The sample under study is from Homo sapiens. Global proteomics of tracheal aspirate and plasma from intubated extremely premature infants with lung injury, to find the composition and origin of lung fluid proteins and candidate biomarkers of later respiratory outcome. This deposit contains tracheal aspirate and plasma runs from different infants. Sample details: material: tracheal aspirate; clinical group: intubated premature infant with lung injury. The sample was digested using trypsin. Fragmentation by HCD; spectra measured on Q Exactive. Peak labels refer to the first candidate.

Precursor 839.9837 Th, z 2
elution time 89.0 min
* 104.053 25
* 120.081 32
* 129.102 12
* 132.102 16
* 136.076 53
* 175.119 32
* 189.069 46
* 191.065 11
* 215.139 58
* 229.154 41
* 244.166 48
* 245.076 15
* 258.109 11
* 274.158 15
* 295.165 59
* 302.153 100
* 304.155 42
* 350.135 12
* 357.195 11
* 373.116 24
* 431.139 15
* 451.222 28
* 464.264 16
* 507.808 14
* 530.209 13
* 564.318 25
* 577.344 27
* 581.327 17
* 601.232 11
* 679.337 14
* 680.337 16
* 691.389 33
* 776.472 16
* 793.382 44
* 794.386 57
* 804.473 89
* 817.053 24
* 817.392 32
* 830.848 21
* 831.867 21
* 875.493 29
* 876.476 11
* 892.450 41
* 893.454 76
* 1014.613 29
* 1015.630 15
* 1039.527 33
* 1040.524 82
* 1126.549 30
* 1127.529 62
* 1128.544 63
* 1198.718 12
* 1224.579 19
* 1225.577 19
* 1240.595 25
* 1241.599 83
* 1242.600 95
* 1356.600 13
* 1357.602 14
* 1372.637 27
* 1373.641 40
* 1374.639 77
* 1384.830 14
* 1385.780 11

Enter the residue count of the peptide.
17 residues in total.

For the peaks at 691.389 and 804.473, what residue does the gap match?
Gap 113.084: leucine or isoleucine (L/I), residue mass 113.084.

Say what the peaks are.
132.102 y1
295.165 y2
875.493 y8
464.264 b5
577.344 b6
691.389 b8
804.473 b9
1014.613 b11
507.808 b11^2
1198.718 b13
136.076 Y immonium

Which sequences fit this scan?
ALHAAIGGIPLLAGEYI, secure, 99%

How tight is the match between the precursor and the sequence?
The m/z calculates to 839.9800, so the error is +4.4 ppm.

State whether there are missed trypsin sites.
No missed cleavages.

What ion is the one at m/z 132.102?
m/z 132.102 is due to y1, that is, the last residue (I), charge 1+.